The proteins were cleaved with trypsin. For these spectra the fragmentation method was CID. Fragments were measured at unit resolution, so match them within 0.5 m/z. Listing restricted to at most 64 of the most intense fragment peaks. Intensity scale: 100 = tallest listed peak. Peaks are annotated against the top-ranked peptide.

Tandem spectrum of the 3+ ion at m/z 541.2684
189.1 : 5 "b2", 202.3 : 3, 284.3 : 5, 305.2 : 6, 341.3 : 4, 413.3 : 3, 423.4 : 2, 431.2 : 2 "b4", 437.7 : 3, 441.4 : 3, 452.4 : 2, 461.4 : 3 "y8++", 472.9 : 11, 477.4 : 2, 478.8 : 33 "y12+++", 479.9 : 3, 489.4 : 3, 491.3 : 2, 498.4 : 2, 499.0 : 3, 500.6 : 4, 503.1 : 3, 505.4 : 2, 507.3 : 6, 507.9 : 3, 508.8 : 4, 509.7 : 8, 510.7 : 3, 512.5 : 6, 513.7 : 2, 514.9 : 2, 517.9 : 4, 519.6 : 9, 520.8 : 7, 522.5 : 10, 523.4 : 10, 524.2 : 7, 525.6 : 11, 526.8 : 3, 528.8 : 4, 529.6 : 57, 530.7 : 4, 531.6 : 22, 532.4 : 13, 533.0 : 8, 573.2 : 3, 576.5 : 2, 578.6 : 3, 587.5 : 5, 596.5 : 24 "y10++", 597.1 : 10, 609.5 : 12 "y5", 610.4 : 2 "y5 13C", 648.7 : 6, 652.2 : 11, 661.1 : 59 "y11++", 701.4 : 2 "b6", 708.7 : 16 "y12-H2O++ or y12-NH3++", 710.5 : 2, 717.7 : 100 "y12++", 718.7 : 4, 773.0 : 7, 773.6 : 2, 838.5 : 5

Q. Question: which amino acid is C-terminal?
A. R, arginine.

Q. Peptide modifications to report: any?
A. The answer is no.

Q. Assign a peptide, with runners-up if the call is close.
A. STLENRPNTPSSYR (99%)

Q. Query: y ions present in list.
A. y5, y8, y10, y11 and y12.